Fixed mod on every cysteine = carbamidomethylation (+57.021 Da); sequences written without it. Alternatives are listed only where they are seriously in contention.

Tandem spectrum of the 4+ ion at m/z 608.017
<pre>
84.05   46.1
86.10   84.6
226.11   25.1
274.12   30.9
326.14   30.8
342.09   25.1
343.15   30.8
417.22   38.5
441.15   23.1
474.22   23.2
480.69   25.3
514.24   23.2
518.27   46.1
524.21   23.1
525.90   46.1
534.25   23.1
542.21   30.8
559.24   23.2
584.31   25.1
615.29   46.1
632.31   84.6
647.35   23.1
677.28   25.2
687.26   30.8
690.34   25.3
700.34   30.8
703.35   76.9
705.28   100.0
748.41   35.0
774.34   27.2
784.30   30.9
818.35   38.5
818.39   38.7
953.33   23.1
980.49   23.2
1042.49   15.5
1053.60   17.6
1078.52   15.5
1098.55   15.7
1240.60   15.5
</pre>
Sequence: GHDMTYICLDNENYANTGGQR
Estimated probability: 90%
Lower-ranked matches: nothing close
PTMs: only the fixed ones
Formula: C99H149N31O37S2
Monoisotopic mass: 2428.0172 Da
Cleavages seen: 8 of 20
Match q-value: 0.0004
Stretches of unproven order: G1-M4, C8-Y14, G18-R21
Fragment matches:
<pre>
84.05   46.1 imm. E-18
86.10   84.6 imm. L/I
226.11   25.1 ?
274.12   30.9 IC internal
326.14   30.8 ?
342.09   25.1 ?
343.15   30.8 ?
417.22   38.5 y4
441.15   23.1 b4
474.22   23.2 ?
480.69   25.3 b8-18(2+)
514.24   23.2 ?
518.27   46.1 y5
524.21   23.1 ?
525.90   46.1 ?
534.25   23.1 ?
542.21   30.8 b5
559.24   23.2 ?
584.31   25.1 ?
615.29   46.1 y6-17
632.31   84.6 y6
647.35   23.1 ?
677.28   25.2 ?
687.26   30.8 b6-18
690.34   25.3 ?
700.34   30.8 ?
703.35   76.9 y7
705.28   100.0 b6
748.41   35.0 ?
774.34   27.2 ?
784.30   30.9 ?
818.35   38.5 b7
818.39   38.7 ?
953.33   23.1 ?
980.49   23.2 ?
1042.49   15.5 ?
1053.60   17.6 ?
1078.52   15.5 ?
1098.55   15.7 ?
1240.60   15.5 ?
</pre>

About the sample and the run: Recorded for this sample: organism: Helicobacter pylori. The digesting enzyme was trypsin.